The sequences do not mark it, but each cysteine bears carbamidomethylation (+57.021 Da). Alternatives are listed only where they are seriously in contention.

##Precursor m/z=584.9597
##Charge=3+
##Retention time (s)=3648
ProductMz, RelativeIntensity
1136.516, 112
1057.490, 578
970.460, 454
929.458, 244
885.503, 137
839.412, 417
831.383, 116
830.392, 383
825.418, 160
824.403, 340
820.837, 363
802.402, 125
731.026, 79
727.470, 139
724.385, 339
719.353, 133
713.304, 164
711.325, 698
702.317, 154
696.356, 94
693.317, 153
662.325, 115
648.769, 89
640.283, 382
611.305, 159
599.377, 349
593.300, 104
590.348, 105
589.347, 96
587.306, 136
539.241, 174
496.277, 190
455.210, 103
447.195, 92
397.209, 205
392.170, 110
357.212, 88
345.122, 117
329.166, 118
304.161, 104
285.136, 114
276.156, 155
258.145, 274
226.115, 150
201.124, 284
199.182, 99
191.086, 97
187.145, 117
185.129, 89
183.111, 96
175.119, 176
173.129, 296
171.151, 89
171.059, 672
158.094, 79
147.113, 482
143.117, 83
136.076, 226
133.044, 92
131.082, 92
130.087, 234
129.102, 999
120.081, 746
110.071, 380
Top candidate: KVETEDQVLATFCGR 0.99
Modifications: only the fixed ones
Precursor mass error: +3.4 ppm
Bond coverage: 10 of 14
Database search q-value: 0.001
Protein's organism: Homo sapiens
Neutral mass: 1751.857 Da
Cleavage: one end was not made by the enzyme
What each peak is: 120.081: imm F, 711.325: y6, 830.392: b7, 640.283: y5, 824.403: y7, 929.458: b8, 175.119: y1, 539.241: y4, 702.317: b6, 693.317: y6-H2O, 587.306: b5, 392.170: y3, 133.044: imm C(cam), 357.212: b3, 158.094: y1-NH3

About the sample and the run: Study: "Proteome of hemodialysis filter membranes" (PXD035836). In terms of species, the sample is from Homo sapiens. Sample details: material: hemodialysis membrane eluate; clinical group: end stage renal disease; treatment: hemodialysis; extract: chaotropic buffer elution; time: day 9; method: Orbitrap Exploris 480 with FAIMS. Proteins were proteolysed with trypsin. Fragmentation method: HCD.